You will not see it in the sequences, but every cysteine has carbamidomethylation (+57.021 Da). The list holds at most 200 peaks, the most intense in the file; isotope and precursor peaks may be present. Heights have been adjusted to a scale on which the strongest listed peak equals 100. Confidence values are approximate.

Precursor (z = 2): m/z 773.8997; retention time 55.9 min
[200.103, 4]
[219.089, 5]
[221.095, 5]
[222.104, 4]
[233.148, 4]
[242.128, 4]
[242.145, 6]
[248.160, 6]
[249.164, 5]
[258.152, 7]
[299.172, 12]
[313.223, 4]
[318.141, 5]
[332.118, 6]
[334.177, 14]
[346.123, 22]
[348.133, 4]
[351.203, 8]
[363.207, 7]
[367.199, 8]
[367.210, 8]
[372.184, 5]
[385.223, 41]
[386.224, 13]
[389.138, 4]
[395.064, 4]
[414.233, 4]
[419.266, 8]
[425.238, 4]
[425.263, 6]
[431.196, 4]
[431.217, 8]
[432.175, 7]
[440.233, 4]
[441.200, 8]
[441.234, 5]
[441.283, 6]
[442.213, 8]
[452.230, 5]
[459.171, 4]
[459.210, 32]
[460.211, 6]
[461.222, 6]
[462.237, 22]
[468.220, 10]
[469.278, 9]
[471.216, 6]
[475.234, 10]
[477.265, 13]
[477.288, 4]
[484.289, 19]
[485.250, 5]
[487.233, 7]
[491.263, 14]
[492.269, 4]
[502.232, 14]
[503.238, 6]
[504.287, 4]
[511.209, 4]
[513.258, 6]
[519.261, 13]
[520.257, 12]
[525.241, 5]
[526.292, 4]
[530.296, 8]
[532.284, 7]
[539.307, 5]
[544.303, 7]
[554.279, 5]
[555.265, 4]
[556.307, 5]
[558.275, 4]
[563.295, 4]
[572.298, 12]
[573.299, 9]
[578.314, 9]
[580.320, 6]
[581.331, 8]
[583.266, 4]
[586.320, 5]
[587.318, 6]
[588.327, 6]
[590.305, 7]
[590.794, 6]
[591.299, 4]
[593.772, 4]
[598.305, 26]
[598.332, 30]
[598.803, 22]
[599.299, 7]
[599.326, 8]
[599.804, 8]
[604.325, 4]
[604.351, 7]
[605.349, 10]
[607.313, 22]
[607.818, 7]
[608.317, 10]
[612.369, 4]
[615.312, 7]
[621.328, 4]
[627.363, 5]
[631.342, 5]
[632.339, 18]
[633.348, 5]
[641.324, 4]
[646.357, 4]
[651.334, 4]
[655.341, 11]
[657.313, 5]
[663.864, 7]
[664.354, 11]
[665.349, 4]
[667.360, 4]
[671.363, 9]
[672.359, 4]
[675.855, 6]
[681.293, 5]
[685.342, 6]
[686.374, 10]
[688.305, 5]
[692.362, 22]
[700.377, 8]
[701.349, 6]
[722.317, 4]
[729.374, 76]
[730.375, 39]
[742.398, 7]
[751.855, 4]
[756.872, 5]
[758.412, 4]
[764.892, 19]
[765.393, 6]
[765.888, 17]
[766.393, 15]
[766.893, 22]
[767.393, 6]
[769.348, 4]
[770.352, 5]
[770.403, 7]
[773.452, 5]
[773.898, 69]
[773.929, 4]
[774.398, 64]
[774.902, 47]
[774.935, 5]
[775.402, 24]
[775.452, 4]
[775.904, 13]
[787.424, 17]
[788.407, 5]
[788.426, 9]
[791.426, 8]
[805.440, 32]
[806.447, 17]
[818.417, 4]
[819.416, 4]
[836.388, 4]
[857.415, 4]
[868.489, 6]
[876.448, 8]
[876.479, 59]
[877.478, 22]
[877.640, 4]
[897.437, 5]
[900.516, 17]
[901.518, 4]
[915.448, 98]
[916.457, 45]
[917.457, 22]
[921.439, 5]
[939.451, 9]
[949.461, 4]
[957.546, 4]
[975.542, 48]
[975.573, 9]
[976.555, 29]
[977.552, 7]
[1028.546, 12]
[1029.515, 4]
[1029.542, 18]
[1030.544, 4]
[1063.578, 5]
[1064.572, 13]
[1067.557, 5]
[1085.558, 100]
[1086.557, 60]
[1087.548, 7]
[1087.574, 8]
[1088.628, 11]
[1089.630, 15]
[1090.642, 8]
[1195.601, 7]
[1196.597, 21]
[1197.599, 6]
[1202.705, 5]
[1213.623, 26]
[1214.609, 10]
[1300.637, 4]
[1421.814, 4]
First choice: YGIQGLWMNVHTK 0.99
Calculated mass: 1545.7762 Da
Precursor error: +5.6 ppm
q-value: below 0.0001
Observed mass: 1545.785 Da
Residues whose order the peaks leave open: T12-K13
Peak annotations: 221.095 is b2; 248.160 is y2; 299.172 is int GIQ; 334.177 is b3; 367.210 is y3-H2O; 385.223 is y3; 386.224 is y3 13C; 432.175 is int WMN; 452.230 is int NVHT; 462.237 is b4; 484.289 is y4; 485.250 is int QGLW; 491.263 is a5; 492.269 is a5 13C; 502.232 is b5-NH3; 503.238 is b5-NH3 13C; 519.261 is b5; 580.320 is y5-H2O; 598.305 is y10-H2O++; 598.332 is y5; 598.803 is y10-H2O++ 13C; 604.351 is a6; 607.313 is y10++; 607.818 is y10++ 13C; 608.317 is y10++ 13C2; 615.312 is b6-NH3; 632.339 is b6; 633.348 is b6 13C; 641.324 is b11-H2O++; 655.341 is y11-NH3++; 663.864 is y11++; 692.362 is y12++; 729.374 is y6; 730.375 is y6 13C; 764.892 is precursor-H2O++; 765.393 is precursor-H2O++ 13C; 773.898 is precursor++; 774.398 is precursor++ 13C; 774.902 is precursor++ 13C2; 775.402 is precursor++ 13C3; 818.417 is b7; 819.416 is b7 13C; 897.437 is y7-H2O; 915.448 is y7; 916.457 is y7 13C; 917.457 is y7 13C2; 949.461 is b8; 1028.546 is y8; 1067.557 is y9-H2O; 1085.558 is y9; 1086.557 is y9 13C; 1195.601 is y10-H2O; 1196.597 is y10-NH3; 1197.599 is y10-NH3 13C; 1213.623 is y10

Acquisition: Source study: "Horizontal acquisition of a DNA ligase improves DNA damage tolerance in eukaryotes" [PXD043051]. Taxonomy: Adineta vaga. Recorded for this sample: material: whole animal soluble protein extract. Protein cleavage by trypsin. The measurements were made on timsTOF Pro.